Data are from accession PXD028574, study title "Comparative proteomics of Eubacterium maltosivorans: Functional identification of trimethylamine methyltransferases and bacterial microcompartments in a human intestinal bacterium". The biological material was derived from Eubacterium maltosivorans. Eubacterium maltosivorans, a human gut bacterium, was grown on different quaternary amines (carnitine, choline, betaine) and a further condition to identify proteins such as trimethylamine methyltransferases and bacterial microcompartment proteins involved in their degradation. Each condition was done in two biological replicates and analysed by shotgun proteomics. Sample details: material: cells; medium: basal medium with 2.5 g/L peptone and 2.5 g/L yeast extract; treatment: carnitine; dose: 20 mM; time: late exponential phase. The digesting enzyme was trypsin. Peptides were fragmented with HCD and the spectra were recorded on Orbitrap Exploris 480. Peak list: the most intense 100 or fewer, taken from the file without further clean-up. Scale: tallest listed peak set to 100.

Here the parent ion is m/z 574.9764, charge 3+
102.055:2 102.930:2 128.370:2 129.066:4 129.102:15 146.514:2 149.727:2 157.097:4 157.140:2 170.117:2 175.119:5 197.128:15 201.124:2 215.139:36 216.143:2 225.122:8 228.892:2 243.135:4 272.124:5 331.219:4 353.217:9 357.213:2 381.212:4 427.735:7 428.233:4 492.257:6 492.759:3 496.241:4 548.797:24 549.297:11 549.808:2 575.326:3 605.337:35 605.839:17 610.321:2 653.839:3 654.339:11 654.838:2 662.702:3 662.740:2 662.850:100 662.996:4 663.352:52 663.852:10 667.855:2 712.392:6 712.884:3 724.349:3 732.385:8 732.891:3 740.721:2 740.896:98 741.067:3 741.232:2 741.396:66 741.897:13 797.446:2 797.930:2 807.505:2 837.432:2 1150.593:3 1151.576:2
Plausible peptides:
#1 EIGVDILEIGHSERR (confidence 99%)
Mods: none
Molecular formula: C73H123N23O25
Error: +0.8 ppm
Matched intensity: 88%
Bonds covered: 10 of 14
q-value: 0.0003
Taxon: Eubacterium maltosivorans
Observed mass: 1721.907 Da
Peak annotations:
m/z 175.119: y(1)
m/z 331.219: y(2)
m/z 427.735: y(7)²⁺
m/z 492.257: y(8)²⁺
m/z 548.797: y(9)²⁺
m/z 605.337: y(10)²⁺
m/z 662.850: y(11)²⁺
m/z 712.392: y(12)²⁺
m/z 740.896: y(13)²⁺
m/z 797.446: y(14)²⁺
m/z 243.135: b(2)
m/z 724.349: y(6)-NH3
m/z 837.432: y(7)-NH3
m/z 653.839: y(11)-H2O²⁺
m/z 654.339: y(11)-NH3²⁺
m/z 732.385: y(13)-NH3²⁺
m/z 225.122: b(2)-H2O
m/z 381.212: b(4)-H2O
m/z 496.241: b(5)-H2O
m/z 102.055: a(1)
m/z 215.139: a(2)
m/z 129.102: int(GV-CO)
m/z 157.097: int(GV)
m/z 272.124: int(GVD)
m/z 216.143: a(2) 13C
m/z 428.233: y(7)²⁺ 13C
m/z 492.759: y(8)²⁺ 13C
m/z 549.297: y(9)²⁺ 13C
m/z 605.839: y(10)²⁺ 13C
m/z 654.838: y(11)-NH3²⁺ 13C
m/z 663.352: y(11)²⁺ 13C
m/z 663.852: y(11)²⁺ 13C2
m/z 732.891: y(13)-NH3²⁺ 13C
m/z 741.396: y(13)²⁺ 13C
m/z 741.897: y(13)²⁺ 13C2